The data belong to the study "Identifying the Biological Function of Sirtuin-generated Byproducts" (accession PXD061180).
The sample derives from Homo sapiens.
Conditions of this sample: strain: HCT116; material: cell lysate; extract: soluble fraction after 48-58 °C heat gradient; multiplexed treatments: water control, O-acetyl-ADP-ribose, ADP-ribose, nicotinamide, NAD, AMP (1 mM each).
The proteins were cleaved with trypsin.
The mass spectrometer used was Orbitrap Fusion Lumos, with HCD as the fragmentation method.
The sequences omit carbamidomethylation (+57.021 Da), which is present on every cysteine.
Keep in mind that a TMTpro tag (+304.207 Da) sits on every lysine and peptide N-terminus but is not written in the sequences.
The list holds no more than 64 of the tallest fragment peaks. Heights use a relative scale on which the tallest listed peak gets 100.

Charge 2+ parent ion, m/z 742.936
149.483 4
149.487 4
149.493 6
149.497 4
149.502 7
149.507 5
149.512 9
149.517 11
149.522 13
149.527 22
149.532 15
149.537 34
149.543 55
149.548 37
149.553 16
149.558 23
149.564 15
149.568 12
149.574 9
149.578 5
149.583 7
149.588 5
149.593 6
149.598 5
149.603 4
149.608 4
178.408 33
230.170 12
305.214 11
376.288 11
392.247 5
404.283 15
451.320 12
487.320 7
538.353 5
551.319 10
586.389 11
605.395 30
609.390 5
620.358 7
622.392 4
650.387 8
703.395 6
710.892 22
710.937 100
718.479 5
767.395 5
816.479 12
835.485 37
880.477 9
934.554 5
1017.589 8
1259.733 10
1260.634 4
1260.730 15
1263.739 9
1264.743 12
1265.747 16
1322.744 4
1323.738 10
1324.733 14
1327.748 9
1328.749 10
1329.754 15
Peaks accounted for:
451.320 y1 +K
538.353 y2 +S
609.390 y3 +A
835.485 y5 +PE
934.554 y6 +V
404.283 b1 +V
551.319 b2 +M[Oxidation]
650.387 b3 +V
1017.589 y7-CH4SO
487.320 b2-CH4SO
586.389 b3-CH4SO
376.288 a1
622.392 a3
710.937 prec-CH4SO^2
305.214 tag ion
Best match: VM[Oxidation]VPEASK
Est. probability: 90%
Mods: oxidation on M2
Theoretical neutral mass: 1483.8565 Da
Share of listed intensity explained: 29%
Bond coverage: 6 of 7
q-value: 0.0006
Protein: Hydroxyacyl-thioester dehydratase type 2, mitochondrial (HTD2, P86397)
Location: 160-167
Neutral mass: 1483.857 Da
Order not shown by the fragments: P4-E5